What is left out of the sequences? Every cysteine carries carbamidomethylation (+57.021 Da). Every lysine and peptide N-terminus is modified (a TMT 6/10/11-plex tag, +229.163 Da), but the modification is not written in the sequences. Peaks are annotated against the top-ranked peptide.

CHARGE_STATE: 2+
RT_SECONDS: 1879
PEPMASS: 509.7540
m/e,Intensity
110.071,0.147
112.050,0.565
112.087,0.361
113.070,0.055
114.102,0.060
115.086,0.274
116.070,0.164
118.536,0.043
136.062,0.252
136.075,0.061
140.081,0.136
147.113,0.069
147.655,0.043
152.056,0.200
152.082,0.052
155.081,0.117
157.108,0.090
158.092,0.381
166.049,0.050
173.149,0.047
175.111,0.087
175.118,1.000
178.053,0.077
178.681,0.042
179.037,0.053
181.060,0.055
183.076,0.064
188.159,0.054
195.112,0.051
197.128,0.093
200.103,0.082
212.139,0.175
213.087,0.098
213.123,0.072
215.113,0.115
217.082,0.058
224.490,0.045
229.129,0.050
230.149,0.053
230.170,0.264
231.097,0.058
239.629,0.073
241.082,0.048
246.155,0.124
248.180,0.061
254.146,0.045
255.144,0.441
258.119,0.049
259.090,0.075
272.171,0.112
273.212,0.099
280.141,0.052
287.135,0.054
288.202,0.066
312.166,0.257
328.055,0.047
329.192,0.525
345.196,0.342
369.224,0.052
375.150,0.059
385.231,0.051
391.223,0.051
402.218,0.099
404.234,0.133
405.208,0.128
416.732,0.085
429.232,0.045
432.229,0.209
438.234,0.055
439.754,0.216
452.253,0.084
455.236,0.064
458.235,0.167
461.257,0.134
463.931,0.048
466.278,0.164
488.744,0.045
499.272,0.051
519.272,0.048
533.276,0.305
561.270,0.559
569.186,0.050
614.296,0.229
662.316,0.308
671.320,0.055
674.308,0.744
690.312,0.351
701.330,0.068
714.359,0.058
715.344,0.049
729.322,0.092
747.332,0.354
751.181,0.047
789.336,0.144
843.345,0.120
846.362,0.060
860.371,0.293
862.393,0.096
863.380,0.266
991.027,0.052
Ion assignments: y1 at 175.118, y2 at 272.171, y3 at 329.192, y4 at 458.235, y6 at 674.308, b1 at 345.196, b2 at 432.229, b3 at 561.270, b4 at 690.312, b5 at 747.332, y1-H2O at 157.108, y1-NH3 at 158.092, y2-NH3 at 255.144, y3-NH3 at 312.166, b5-H2O at 729.322, a2 at 404.234, a3 at 533.276, a4 at 662.316, internal GP at 155.081, internal SE at 217.082, internal EE-CO at 231.097, internal EE-H2O at 241.082, internal EE at 259.090, imm R-NH3 at 112.087, intact tag at 230.170
Ranking:
  DSEEGPR | 99%
Modified residues: only the fixed ones; Formula: C38[13C]4H68N11[15N]O17; Calculated mass: 1017.4930 Da; Mass error: +0.4 ppm; Explained intensity: 50%; Species: Homo sapiens; Residues whose order the peaks leave open: none

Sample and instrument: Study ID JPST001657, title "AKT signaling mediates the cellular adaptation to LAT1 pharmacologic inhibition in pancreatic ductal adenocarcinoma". Sample origin: Homo sapiens. Experimental condition: strain: MIA PaCa-2; material: cells. The sample was digested using trypsin. Instrument used: Q Exactive.